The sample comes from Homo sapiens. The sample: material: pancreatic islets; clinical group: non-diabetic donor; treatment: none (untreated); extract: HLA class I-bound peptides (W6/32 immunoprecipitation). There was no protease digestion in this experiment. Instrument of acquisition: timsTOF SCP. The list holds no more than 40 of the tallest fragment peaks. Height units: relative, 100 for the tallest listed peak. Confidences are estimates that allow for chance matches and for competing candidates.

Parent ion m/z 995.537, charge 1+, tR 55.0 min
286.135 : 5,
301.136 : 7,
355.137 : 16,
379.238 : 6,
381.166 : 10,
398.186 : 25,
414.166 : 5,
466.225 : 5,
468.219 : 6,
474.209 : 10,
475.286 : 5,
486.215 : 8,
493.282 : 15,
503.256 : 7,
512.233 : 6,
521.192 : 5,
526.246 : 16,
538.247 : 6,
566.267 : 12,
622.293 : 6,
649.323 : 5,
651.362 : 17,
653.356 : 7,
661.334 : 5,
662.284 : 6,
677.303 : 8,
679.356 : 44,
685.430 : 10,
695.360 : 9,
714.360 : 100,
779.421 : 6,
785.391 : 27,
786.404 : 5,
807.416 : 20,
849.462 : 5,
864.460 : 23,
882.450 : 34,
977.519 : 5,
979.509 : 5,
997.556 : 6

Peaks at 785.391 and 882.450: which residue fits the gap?
The observed gap, 97.059, agrees with the residue mass of proline (P), 97.053.

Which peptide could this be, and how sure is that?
{"IPAPNWQGL": "99%"}

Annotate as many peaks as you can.
- 301.136: int. NW
- 379.238: b4
- 398.186: int. PNW
- 486.215: int. NWQG
- 493.282: b5
- 503.256: y4
- 526.246: int. PNWQ
- 566.267: int. PAPNW
- 651.362: a6
- 661.334: b6-H2O
- 679.356: b6
- 714.360: y6
- 779.421: a7
- 785.391: y7
- 786.404: y7 isotope
- 807.416: b7
- 864.460: b8
- 882.450: y8
- 977.519: parent-H2O

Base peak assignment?
The ion observed at m/z 714.360 is y6. It represents the last 6 residues (PNWQGL), charge 1+.

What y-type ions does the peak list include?
y4, y6, y7 and y8.

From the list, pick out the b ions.
b4, b5, b6, b7 and b8.